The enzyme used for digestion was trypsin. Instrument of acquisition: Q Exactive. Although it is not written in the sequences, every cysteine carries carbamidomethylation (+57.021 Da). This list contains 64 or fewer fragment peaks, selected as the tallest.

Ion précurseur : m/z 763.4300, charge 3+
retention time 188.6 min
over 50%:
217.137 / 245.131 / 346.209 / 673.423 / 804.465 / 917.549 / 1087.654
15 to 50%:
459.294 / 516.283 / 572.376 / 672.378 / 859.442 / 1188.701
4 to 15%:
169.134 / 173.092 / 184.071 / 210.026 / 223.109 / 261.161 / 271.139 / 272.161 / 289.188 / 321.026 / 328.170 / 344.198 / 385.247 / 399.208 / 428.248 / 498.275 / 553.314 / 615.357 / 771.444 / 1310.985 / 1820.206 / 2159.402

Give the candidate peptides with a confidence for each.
{"MLVTAVGVNSQTGIIMTLLGAAK": "99%"}

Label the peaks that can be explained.
int. TA (173.092) | a2 (217.137) | b2 (245.131) | int. GVN (271.139) | y3-NH3 (272.161) | y3 (289.188) | b3 (344.198) | y4 (346.209) | int. LVTA (385.247) | y5 (459.294) | b5-H2O (498.275) | b5 (516.283) | y6 (572.376) | b6 (615.357) | b7 (672.378) | y7 (673.423) | b8 (771.444) | y8 (804.465) | y9 (917.549) | y11 (1087.654) | y12 (1188.701)